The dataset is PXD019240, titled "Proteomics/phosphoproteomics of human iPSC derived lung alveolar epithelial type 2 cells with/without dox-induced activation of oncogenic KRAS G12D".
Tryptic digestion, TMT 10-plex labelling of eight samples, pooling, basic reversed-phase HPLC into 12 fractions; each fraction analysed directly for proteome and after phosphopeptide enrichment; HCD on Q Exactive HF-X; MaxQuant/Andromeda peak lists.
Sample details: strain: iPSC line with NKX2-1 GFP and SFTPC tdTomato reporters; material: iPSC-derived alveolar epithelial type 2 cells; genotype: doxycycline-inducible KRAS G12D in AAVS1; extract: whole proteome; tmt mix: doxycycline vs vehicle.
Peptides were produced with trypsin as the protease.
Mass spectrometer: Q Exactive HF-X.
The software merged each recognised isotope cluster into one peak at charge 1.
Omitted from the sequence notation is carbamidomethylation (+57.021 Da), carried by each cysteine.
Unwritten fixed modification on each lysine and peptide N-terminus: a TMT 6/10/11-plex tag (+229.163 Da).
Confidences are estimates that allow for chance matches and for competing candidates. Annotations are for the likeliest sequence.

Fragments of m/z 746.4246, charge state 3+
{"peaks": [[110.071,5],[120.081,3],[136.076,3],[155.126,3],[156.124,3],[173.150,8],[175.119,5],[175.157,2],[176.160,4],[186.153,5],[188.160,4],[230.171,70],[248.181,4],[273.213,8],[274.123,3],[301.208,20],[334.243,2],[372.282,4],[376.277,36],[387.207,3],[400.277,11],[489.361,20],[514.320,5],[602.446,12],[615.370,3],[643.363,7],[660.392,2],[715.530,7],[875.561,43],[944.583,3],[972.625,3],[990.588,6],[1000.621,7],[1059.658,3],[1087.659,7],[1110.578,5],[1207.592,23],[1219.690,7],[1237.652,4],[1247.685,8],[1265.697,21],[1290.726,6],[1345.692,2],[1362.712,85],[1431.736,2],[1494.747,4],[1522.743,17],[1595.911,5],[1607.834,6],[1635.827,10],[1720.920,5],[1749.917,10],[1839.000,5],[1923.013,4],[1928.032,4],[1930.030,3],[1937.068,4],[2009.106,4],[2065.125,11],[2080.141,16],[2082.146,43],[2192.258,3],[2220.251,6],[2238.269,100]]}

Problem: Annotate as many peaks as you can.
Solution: 376.277 y_1+ | 489.361 y_2+ | 602.446 y_3+ | 715.530 y_4+ | 875.561 y_5+ | 990.588 y_6+ | 1237.652 y_8+ | 1937.068 y_12+ | 301.208 b_1+ | 400.277 b_2+ | 514.320 b_3+ | 643.363 b_4+ | 1000.621 b_5+ | 1087.659 b_6+ | 1247.685 b_7+ | 1362.712 b_8+ | 1522.743 b_9+ | 1635.827 b_10+ | 1345.692 b_8-NH3+ | 273.213 a_1+ | 372.282 a_2+ | 615.370 a_4+ | 972.625 a_5+ | 1059.658 a_6+ | 1219.690 a_7+ | 1494.747 a_9+ | 1607.834 a_10+ | 274.123 internal CL | 387.207 internal CLL | 230.171 whole tag

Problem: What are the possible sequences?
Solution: AVNEKSCN(deam)CLLLK
ID confidence: 0.99
Competing matches: none

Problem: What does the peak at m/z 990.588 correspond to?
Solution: m/z 990.588 is assigned as y_6+, that is, the last 6 residues (NCLLLK), charge 1+.